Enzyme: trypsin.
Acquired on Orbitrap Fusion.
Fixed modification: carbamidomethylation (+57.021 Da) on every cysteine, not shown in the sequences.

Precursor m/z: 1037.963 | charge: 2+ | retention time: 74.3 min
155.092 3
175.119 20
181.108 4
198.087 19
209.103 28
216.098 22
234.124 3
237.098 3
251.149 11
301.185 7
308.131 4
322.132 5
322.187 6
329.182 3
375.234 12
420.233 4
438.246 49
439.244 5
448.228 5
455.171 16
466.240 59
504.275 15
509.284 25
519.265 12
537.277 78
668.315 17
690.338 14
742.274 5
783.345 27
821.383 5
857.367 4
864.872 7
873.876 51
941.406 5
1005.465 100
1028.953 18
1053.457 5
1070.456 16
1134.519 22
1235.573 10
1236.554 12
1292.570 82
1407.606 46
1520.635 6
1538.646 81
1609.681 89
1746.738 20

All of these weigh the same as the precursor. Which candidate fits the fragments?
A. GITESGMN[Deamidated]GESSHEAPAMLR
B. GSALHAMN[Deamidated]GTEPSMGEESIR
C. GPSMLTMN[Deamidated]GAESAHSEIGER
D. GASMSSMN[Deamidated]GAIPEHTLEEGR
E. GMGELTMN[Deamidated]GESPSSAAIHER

GSALHAMN[Deamidated]GTEPSMGEESIR, listed as B.

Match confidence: 99%
Identified fragments:
y1	175.119
HA-CO internal	181.108
b3-H2O	198.087
HA internal	209.103
b3	216.098
LH internal	251.149
a4	301.185
ALH internal	322.187
b4	329.182
y3	375.234
a5	438.246
b5-H2O	448.228
HAMN[Deamidated] internal	455.171
b5	466.240
y4	504.275
a6	509.284
b6-H2O	519.265
b6	537.277
b7	668.315
y6	690.338
b8	783.345
y7	821.383
y16-H2O++	864.872
y16++	873.876
b10	941.406
y9	1005.465
parent-H2O++	1028.953
b11	1070.456
y10	1134.519
y12	1292.570
y13	1407.606
y14-H2O	1520.635
y14	1538.646
y15	1609.681
y16	1746.738